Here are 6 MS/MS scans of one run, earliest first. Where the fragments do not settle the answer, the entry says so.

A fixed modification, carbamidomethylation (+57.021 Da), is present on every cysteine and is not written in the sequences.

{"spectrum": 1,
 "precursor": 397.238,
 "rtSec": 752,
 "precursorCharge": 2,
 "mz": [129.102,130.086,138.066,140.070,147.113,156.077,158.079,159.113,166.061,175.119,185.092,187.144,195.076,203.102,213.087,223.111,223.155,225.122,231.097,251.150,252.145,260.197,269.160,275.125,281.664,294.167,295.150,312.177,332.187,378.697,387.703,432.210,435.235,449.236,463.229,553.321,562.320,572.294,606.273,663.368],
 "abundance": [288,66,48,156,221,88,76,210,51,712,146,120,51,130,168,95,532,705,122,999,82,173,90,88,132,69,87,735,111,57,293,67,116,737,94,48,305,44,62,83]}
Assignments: nothing assigned
Likeliest peptide: not identified

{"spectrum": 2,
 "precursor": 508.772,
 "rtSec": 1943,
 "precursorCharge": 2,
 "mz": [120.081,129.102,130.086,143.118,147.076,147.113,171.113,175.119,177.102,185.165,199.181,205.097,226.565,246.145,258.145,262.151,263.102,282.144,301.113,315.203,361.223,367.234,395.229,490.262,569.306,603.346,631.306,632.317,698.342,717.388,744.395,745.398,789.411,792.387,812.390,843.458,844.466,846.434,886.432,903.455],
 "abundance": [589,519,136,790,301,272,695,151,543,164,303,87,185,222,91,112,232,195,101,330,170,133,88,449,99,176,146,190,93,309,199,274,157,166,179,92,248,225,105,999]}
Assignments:
129.10	y1-H2O
147.11	y1
789.41	y6
130.09	y1-NH3
258.15	y2-H2O
Likeliest peptide: NIEERVEK (60%) / other (40%)

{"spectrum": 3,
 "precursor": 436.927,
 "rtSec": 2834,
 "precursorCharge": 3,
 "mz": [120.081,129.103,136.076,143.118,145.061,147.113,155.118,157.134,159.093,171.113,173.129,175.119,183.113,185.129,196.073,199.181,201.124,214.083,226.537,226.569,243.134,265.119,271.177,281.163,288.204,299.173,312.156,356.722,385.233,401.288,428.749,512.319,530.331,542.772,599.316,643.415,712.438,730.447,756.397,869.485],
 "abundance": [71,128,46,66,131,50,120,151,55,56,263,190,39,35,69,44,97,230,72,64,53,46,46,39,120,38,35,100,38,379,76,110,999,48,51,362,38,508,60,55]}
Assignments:
129.10	y1-H2O
143.12	a2
756.40	y7
171.11	b2
869.49	y8
147.11	y1
Likeliest peptide: VALGVLSNTHGLK (60%) / other (40%)

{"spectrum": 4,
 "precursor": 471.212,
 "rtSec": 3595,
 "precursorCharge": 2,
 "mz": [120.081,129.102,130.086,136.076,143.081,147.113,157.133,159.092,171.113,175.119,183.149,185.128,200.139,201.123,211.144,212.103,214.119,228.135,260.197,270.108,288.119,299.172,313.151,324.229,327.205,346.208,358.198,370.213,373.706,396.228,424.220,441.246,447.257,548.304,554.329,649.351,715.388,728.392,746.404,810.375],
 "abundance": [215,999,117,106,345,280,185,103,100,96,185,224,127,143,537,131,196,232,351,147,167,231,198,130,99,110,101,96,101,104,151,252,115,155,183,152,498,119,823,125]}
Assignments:
129.10	y1-H2O
147.11	y1
120.08	imm. F
810.38	y6
130.09	y1-NH3
159.09	imm. W
Likeliest peptide: MDWNFTK (60%) / other (40%)

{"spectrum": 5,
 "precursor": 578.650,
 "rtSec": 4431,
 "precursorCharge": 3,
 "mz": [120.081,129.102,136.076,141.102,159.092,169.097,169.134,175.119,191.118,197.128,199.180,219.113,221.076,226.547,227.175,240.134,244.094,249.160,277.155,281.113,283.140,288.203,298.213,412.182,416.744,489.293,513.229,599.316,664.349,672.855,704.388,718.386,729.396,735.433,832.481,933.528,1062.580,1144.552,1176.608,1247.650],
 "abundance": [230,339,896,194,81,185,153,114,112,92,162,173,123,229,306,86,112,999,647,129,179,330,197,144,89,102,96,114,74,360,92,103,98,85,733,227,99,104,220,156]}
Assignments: nothing assigned
Likeliest peptide: unknown

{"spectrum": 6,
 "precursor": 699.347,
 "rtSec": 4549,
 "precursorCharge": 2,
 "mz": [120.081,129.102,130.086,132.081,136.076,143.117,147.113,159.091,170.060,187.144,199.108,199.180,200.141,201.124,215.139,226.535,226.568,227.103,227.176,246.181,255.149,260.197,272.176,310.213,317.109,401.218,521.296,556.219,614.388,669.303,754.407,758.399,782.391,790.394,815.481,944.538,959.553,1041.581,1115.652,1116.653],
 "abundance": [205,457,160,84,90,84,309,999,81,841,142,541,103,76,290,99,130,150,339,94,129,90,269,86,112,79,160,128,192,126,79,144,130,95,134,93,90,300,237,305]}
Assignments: nothing assigned
Likeliest peptide: unknown

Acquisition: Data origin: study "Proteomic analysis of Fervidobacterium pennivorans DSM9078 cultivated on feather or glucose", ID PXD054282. The sample comes from Fervidobacterium pennivorans DSM 9078. The sample: strain: DSM 9078; genome: CP003260. The digestion used trypsin. Mass spectrometer used: Orbitrap Exploris 480.